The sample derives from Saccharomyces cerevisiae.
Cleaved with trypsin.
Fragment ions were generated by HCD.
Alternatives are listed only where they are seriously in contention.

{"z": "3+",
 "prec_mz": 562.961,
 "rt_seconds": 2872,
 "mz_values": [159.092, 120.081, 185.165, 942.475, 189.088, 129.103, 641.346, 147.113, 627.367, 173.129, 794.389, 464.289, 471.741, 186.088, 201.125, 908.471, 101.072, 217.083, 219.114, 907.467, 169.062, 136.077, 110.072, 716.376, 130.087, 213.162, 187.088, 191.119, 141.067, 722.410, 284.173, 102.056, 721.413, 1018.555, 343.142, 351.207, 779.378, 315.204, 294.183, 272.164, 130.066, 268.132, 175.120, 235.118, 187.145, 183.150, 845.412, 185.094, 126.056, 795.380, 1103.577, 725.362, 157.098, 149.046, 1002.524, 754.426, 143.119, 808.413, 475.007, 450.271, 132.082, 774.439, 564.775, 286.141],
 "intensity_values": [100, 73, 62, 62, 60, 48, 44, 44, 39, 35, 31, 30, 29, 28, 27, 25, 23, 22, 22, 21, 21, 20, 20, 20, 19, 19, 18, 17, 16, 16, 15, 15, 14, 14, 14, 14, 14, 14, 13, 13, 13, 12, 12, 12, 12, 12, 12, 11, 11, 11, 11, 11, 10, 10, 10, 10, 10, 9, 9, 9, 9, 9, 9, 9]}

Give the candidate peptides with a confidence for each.
ANPSTLTNNFPHVFK
Probability: 99%

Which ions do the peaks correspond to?
| m/z | ion |
|---|---|
| 110.072 | Imm-H |
| 120.081 | Imm-F |
| 129.103 | y1-H2O |
| 130.087 | y1-NH3 |
| 147.113 | y1 |
| 169.062 | b2-NH3 |
| 186.088 | b2 |
| 268.132 | internal PST-H2O |
| 286.141 | internal PST |
| 294.183 | y2 |
| 627.367 | y5 |
| 774.439 | y6 |
| 808.413 | y14++ |
| 1002.524 | y8 |
| 1103.577 | y9 |

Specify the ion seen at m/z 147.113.
mz=147.113; ion=y1; description=the last residue (K), charge 1+

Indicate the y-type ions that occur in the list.
y1, y2, y5, y6, y8, y9 and y14.

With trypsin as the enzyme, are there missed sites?
It has none.

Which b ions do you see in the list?
b2.